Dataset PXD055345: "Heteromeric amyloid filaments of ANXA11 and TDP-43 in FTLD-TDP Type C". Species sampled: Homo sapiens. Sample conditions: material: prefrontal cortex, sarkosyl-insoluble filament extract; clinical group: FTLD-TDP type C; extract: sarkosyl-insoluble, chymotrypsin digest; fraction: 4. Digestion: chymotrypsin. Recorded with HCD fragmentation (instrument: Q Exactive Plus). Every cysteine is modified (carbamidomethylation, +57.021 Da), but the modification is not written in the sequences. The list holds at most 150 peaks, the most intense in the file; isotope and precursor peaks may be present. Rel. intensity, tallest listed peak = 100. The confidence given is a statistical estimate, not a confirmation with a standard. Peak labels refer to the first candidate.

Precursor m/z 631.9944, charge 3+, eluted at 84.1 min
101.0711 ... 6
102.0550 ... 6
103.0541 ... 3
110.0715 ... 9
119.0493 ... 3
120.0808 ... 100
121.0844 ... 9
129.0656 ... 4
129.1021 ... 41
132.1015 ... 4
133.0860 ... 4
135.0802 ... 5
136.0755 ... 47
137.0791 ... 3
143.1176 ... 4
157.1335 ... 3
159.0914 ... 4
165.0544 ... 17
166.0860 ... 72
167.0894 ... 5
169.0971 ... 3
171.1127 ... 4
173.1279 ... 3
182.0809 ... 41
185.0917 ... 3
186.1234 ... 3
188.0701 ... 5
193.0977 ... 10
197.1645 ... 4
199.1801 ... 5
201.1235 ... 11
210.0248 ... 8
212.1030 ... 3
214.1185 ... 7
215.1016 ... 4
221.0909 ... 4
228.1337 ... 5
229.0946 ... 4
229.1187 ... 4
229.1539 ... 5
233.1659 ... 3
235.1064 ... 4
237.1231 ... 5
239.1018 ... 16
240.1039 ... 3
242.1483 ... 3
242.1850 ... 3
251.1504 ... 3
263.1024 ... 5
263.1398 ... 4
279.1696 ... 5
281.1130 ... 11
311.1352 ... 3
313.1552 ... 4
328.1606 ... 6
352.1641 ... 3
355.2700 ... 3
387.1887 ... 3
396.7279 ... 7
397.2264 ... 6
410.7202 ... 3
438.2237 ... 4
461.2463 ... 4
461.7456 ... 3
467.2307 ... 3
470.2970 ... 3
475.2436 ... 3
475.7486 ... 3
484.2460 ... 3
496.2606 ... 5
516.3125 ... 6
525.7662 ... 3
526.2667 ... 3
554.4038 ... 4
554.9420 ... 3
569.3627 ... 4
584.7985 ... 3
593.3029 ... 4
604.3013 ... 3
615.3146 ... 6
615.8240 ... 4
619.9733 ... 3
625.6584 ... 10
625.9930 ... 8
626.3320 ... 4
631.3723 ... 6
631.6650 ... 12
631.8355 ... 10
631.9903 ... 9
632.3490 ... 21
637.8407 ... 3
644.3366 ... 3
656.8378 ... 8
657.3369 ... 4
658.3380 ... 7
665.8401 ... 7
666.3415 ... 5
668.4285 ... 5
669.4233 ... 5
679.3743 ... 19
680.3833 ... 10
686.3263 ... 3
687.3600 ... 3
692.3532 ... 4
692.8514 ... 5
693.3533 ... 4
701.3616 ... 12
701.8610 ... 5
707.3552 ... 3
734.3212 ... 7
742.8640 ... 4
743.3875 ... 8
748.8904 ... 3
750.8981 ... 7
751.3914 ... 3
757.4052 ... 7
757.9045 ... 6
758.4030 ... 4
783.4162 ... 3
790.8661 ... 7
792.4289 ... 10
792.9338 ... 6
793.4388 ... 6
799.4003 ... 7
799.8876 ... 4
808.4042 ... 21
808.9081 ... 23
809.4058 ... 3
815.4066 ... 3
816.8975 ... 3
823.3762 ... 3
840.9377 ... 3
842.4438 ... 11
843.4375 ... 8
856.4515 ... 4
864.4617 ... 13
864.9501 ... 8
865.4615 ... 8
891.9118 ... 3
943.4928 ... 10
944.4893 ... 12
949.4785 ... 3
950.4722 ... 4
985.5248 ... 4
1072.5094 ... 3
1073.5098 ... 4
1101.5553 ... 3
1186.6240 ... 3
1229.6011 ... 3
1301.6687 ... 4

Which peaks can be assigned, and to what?
101.0711	Imm-Q
120.0808	Imm-F
121.0844	Imm-F M+1
129.1021	b2++
166.0860	y1
167.0894	y1 M+1
279.1696	y2
387.1887	int. TAVD
554.4038	b5
615.3146	b11++
656.8378	b12-H2O++
657.3369	b12-H2O++ M+1
665.8401	b12++
666.3415	b12++ M+1
669.4233	b6
692.3532	b13-H2O++
692.8514	b13-NH3++
693.3533	b13-NH3++ M+1
701.3616	b13++
701.8610	b13++ M+1
750.8981	b14++
799.4003	b15-H2O++
799.8876	b15-NH3++
808.4042	b15++
808.9081	b15++ M+1
809.4058	b15++ M+2
856.4515	b16-NH3++
864.9501	b16++
1101.5553	b10

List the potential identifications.
KKLALDCSGQQTAVDLF
Reliability: 0.99

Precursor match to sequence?
m/z calculated: 631.9961. Resulting error: -2.8 ppm.

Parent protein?
Protein transport protein Sec24B (SEC24B, O95487), residues 849 to 865.

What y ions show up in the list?
y1 and y2.

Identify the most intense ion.
The identity of the m/z 120.0808 peak is Imm-F: the immonium ion of phenylalanine.